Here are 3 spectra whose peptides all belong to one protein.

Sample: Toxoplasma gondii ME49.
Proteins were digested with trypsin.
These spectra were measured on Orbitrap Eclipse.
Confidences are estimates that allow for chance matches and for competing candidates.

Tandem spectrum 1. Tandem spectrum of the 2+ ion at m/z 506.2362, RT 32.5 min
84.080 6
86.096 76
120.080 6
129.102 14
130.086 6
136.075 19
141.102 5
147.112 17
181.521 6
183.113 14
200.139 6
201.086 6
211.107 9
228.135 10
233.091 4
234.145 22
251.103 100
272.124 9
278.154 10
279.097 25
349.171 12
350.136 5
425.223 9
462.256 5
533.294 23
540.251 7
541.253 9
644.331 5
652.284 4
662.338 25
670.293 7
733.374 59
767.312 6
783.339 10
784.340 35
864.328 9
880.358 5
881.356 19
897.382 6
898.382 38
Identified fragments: {"y1": 147.112, "y2": 234.145, "y3": 349.171, "y4": 462.256, "y5": 533.294, "y6": 662.338, "y7": 733.374, "b2": 279.097, "b3": 350.136, "y1-H2O": 129.102, "y1-NH3": 130.086, "y6-H2O": 644.331, "a2": 251.103, "int(AE)": 201.086, "int(AEA)": 272.124, "imm. K-NH3": 84.080, "imm. L/I": 86.096, "imm. Y": 136.075}
Match: DYAEALDSK
Match probability: 99%
Apparently also in the isolation window: LNNEDFMK, charge 2, m/z 505.73; its peaks: b2 228.135, y2 278.154, y3 425.223, y4 540.251, y6 783.339, y7 897.382

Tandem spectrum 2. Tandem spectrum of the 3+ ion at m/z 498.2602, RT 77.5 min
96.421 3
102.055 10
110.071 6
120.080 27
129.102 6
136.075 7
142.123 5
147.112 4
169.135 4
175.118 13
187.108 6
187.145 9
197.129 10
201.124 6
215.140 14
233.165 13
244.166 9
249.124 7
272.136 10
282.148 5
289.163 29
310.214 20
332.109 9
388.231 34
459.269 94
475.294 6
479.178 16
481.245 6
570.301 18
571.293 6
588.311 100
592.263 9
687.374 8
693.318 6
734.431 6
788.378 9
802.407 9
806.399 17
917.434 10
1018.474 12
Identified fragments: {"y1": 175.118, "y2": 289.163, "y3": 388.231, "y4": 459.269, "y5": 588.311, "y6": 687.374, "y7": 802.407, "y8": 917.434, "y9": 1018.474, "b2": 215.140, "b4": 475.294, "b7": 806.399, "y2-NH3": 272.136, "y5-H2O": 570.301, "b2-H2O": 197.129, "b3-H2O": 310.214, "b7-H2O": 788.378, "a2": 187.145, "int(FT)": 249.124, "int(TDD)": 332.109, "int(FTDD)": 479.178, "imm. E": 102.055, "imm. F": 120.080}
Match: LTLFTDDVEAVNR
Match probability: 99%

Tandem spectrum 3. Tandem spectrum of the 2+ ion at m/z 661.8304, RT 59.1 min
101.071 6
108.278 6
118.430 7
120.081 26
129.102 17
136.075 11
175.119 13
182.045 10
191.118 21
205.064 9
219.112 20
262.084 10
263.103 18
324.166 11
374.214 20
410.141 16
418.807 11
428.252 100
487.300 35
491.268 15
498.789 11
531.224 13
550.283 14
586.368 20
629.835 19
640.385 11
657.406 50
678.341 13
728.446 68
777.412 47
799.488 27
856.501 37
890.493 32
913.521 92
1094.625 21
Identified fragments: {"y1": 175.119, "y4": 374.214, "y5": 487.300, "y6": 586.368, "y7": 657.406, "y8": 728.446, "y10": 856.501, "y11": 913.521, "b2": 263.103, "b3": 410.141, "y7-NH3": 640.385, "b6-CH4SO": 531.224, "prec-CH4SO++": 629.835, "int(M[Oxidation]G)": 205.064, "int(M[Oxidation]GG)": 262.084, "imm. F": 120.081}
Match: FDM[Oxidation]GGAAAVLGAAR
Match probability: 99%

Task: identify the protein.
Leucyl aminopeptidase LAP (LAP, S8GHV2).

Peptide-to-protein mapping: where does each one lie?
LTLFTDDVEAVNR (439-451), FDMGGAAAVLGAAR (568-581), DYAEALDSK (703-711).

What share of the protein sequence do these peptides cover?
Sequence coverage: 36/781 residues, 5%.